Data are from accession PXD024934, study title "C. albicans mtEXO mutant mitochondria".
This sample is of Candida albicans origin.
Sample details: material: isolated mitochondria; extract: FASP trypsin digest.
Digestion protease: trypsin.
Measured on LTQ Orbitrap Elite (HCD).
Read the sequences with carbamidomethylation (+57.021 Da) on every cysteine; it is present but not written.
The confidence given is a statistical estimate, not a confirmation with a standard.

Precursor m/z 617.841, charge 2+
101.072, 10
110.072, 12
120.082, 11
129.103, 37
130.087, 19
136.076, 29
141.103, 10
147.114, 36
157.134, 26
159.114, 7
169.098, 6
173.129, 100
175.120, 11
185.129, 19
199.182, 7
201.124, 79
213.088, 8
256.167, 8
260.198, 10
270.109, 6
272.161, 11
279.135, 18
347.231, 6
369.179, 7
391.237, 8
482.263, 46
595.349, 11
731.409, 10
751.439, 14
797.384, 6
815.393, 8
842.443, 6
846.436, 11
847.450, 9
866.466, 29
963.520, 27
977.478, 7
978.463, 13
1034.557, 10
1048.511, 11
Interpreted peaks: a2 = 173.129 | b2 = 201.124 | y9 2+ = 482.263 | y1-H2O = 129.103 | y1 = 147.114 | y8 = 866.466 | y9 = 963.520 | y1-NH3 = 130.087 | y7 = 751.439 | imm F = 120.082 | y5 = 595.349 | b3 = 272.161 | internal-AP-CO = 141.103 | y10 = 1034.557 | internal-PN[Deamidated] = 213.088 | internal-PN[Deamidated]GV = 369.179 | internal-AP = 169.098 | y3 = 347.231 | internal-PN[Deamidated]G = 270.109
Peptide: TVAPN[Deamidated]GVTFTVK
ID confidence: 0.99
Chemical formula: C56H91N13O18
Cleavages seen: 7 of 11
From protein: Mitochondrial outer membrane protein porin (POR1, P83781)
Protein positions: 33-44
Organism: Candida albicans
Stretches of unproven order: T1-V2, G6-V7, T8-F9, T10-V11